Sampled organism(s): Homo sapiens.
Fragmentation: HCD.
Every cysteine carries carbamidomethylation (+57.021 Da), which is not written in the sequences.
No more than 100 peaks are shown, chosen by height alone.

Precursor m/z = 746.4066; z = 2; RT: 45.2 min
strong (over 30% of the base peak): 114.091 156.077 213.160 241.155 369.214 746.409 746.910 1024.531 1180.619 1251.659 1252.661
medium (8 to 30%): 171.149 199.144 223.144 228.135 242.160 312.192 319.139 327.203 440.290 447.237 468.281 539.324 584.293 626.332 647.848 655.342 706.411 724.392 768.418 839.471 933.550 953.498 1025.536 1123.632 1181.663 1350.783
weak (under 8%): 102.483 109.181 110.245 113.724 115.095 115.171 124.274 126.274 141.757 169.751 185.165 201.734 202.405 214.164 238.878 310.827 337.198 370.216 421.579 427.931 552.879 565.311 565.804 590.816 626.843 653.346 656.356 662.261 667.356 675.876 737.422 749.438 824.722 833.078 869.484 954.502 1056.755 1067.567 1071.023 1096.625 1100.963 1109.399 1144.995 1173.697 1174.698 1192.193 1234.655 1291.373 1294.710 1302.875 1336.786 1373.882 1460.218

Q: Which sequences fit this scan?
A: (ac)-VVAGVANALAHKYH (0.99)

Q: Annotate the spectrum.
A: 156.077 = y1, 319.139 = y2, 447.237 = y3, 584.293 = y4, 655.342 = y5, 768.418 = y6, 953.498 = y8, 1024.531 = y9, 1180.619 = y11, 590.816 = y11++, 1251.659 = y12, 626.332 = y12++, 675.876 = y13++, 241.155 = b2, 312.192 = b3, 369.214 = b4, 468.281 = b5, 539.324 = b6, 724.392 = b8, 667.356 = y13-NH3++, 223.144 = b2-H2O, 114.091 = a1, 213.160 = a2, 440.290 = a5, 746.409 = precursor++, 228.135 = int(VAG), 327.203 = int(VAGV), 337.198 = int(AHK), 115.095 = a1 isotope, 214.164 = a2 isotope, 242.160 = b2 isotope, 370.216 = b4 isotope, 746.910 = precursor++ isotope, 954.502 = y8 isotope, 1025.536 = y9 isotope, 1252.661 = y12 isotope

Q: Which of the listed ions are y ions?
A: y1, y2, y3, y4, y5, y6, y8, y9, y11, y12 and y13.